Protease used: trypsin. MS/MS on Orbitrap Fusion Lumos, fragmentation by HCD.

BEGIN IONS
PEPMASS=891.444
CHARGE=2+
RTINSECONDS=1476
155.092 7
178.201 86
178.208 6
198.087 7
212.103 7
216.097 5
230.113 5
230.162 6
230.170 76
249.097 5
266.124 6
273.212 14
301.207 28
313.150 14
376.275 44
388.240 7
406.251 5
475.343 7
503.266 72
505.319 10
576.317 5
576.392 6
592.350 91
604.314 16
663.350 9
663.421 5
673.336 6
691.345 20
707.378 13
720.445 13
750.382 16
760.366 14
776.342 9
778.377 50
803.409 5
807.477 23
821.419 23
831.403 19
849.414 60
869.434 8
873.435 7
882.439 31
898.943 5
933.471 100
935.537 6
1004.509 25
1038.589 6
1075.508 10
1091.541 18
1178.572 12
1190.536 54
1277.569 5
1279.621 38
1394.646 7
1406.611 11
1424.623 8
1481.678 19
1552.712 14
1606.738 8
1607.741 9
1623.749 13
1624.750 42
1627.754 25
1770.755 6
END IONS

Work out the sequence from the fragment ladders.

At charge 2+, a precursor m/z of 891.444 gives a neutral mass of 1780.873 Da.

Reading the y ions from the C-terminus, with water plus a proton (19.018) as the start:
y1 376.275: +357.257 = K(+229.16)
y2 505.319: +129.044 = E
y3 592.350: +87.031 = S
y4 707.378: +115.028 = D
y6 933.471: +226.093 = a gap (could be E + P, in either order)
y7 1004.509: +71.038 = A
y8 1091.541: +87.032 = S
y9 1178.572: +87.031 = S
y10 1279.621: +101.049 = T
y11 1394.646: +115.025 = D
y12 1481.678: +87.032 = S
Intact peptide (MH+) less the final y ion: 300.20 = A with the terminal +229.16

b ions in order from the N-terminus, measured from a proton (1.007):
b1 301.207: +300.200 = A with the terminal +229.16
b2 388.240: +87.033 = S
b3 503.266: +115.026 = D
b4 604.314: +101.048 = T
b5 691.345: +87.031 = S
b6 778.377: +87.032 = S
b7 849.414: +71.037 = A
b9 1075.508: +226.094 = a gap (could be E + P, in either order)
b10 1190.536: +115.028 = D
b11 1277.569: +87.033 = S
b12 1406.611: +129.042 = E
From the last b ion to the whole peptide (MH+, less water): 357.26 = K(+229.16)

That gives (+229.16)-ASDTSSA(226.094 Da)DSEK(+229.16); these steps do not settle the rest.

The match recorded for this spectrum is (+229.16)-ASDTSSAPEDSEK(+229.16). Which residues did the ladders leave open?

226.094 Da is PE, whose residues add up to 226.095.
The peptide's calculated mass is 1780.873 Da.

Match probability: 0.99
Labelled peaks: 376.275: y1 | 505.319: y2 | 592.350: y3 | 707.378: y4 | 933.471: y6 | 1004.509: y7 | 1091.541: y8 | 1178.572: y9 | 1279.621: y10 | 1394.646: y11 | 1481.678: y12 | 301.207: b1 | 388.240: b2 | 503.266: b3 | 604.314: b4 | 691.345: b5 | 778.377: b6 | 849.414: b7 | 1075.508: b9 | 1190.536: b10 | 1277.569: b11 | 1406.611: b12 | 673.336: b5-18 | 760.366: b6-18 | 831.403: b7-18 | 273.212: a1 | 576.317: a4 | 663.350: a5 | 750.382: a6 | 821.419: a7 | 882.439: parent-18^2+ | 230.170: whole tag